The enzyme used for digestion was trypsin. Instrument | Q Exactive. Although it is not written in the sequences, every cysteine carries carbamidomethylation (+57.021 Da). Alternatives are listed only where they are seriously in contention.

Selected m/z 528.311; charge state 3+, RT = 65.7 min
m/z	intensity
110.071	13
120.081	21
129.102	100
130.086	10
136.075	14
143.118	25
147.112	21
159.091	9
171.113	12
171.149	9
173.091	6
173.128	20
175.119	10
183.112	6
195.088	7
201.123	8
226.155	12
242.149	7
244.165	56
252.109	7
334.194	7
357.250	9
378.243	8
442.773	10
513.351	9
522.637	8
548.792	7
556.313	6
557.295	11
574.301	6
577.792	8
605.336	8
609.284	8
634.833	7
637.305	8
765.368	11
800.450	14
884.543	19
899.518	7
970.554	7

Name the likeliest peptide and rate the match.
KIDQKAVDSQILPK
Match probability: 0.99

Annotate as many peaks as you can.
129.102: y1-H2O, 130.086: y1-NH3, 147.112: y1, 226.155: y2-H2O, 244.165: y2, 334.194: b6-NH3^2, 357.250: y3, 522.637: precursor-NH3^3, 557.295: b10^2, 800.450: y7, 899.518: y8, 970.554: y9

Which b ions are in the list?
b10.